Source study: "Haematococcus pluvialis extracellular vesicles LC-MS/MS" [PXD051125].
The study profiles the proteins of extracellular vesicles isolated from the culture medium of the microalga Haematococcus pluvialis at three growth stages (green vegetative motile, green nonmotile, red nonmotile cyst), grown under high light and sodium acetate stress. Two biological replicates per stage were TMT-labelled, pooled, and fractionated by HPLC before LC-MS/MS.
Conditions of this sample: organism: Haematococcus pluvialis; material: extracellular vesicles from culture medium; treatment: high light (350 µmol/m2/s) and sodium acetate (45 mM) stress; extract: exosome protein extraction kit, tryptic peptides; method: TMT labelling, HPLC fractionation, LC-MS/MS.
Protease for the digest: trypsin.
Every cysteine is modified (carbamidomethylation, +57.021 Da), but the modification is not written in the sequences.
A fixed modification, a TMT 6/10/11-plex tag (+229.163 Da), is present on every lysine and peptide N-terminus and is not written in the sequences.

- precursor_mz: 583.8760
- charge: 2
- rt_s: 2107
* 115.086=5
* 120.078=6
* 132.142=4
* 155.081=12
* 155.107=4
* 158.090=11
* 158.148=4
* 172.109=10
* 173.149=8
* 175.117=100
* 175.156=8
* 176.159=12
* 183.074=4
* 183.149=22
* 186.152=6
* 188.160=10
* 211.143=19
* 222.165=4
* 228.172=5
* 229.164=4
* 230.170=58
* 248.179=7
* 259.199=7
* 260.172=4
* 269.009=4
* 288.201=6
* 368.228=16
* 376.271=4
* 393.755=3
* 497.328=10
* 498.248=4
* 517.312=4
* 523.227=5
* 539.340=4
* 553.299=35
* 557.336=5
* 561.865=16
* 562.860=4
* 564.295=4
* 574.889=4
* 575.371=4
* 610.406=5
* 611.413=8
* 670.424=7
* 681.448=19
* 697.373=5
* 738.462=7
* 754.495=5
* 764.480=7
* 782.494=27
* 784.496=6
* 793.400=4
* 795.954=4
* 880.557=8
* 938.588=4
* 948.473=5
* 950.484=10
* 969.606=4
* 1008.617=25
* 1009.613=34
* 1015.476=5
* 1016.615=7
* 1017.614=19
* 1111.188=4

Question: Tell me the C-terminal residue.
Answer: Residue: arginine (R).

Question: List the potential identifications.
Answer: GPLIATPIR
Est. probability: 99%

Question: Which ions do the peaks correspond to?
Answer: y_1-NH3 = 158.090; y_1 = 175.117; whole tag = 230.170; a_1 = 259.199; y_2 = 288.201; y_3-NH3 = 368.228; b_3 = 497.328; y_5 = 557.336; precursor-NH3++ = 575.371; b_4 = 610.406; y_6 = 670.424; b_5 = 681.448; a_6 = 754.495; b_6-H2O = 764.480; b_6 = 782.494; y_8 = 880.557

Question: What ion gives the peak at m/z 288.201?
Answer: m/z 288.201 corresponds to y_2, i.e. the last 2 residues (IR), charge 1+.

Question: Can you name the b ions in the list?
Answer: b3, b4, b5 and b6.